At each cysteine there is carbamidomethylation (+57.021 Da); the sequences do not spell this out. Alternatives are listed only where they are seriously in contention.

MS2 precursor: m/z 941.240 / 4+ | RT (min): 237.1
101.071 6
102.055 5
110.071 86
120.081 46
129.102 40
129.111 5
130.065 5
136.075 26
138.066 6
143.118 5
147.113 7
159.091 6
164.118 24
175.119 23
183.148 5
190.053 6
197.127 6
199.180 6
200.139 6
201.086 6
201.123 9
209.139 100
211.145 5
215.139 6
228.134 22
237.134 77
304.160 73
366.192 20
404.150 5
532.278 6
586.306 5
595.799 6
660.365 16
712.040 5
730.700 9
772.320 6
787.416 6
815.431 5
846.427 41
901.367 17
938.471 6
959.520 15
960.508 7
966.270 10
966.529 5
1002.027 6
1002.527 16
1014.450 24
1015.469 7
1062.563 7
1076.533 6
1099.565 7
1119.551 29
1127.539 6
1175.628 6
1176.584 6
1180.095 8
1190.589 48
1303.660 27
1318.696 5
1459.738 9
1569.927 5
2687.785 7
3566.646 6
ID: HVFGESDELIGQKVAHALAEGLGVIACIGEKLDER isolated at M+1 (prob. 0.90)
Molecular formula: C164H266N46O53S | Cleavages seen: 18 of 34 | Source protein: Triosephosphate isomerase (TPI1, P60174) | Residues: 101-135 | Species: Homo sapiens | Measured neutral mass: 3760.931 Da (M+1 peak)
Assignments:
101.071  imm Q
102.055  imm E
110.071  imm H
120.081  imm F
175.119  y1
201.086  int AE
209.139  a2
228.134  int GLG
237.134  b2
304.160  y2
366.192  b3-H2O
532.278  y4
595.799  y10^2+
660.365  y5
772.320  b7
815.431  y15^2+
846.427  y7
901.367  b8
959.520  y8
1002.027  b19^2+
1002.527  b19^2+ isotope
1014.450  b9
1119.551  y9
1127.539  b10
1175.628  y33^3+
1180.095  b23^2+
1190.589  y10
1303.660  y11
1459.738  y13

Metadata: The biological source of the sample is Homo sapiens. Proteolytic enzyme: trypsin. Ions fragmented via HCD.